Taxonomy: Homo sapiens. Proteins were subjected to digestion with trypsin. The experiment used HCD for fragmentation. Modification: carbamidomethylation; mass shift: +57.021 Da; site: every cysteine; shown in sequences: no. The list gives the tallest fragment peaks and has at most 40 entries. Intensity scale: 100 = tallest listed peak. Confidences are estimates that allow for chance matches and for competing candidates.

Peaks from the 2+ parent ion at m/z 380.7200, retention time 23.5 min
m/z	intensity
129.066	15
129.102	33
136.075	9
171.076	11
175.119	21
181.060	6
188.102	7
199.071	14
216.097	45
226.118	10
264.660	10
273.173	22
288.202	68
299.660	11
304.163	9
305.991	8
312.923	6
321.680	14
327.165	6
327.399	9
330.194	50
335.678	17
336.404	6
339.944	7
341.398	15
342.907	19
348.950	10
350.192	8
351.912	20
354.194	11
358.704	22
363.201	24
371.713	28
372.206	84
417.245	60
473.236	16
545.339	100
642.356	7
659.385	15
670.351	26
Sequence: TNKEIR, probability 0.65 or TNKELR, probability 0.25
The sequence fits with Ile and with Leu.
Observed mass: 759.425 Da
Explained peaks (best match): y_1 +R at 175.119 | y_2 +I at 288.202 | y_3 +E at 417.245 | y_4 +K at 545.339 | y_4++ at 273.173 | y_5 +N at 659.385 | y_5++ at 330.194 | b_2 +TN at 216.097 | b_4 +KE at 473.236 | y_4-NH3++ at 264.660 | y_5-NH3 at 642.356 | y_5-NH3++ at 321.680 | b_2-NH3 at 199.071 | b_3-NH3 at 327.165 | a_2 at 188.102 | p-H2O++ at 371.713 | p-NH3++ at 372.206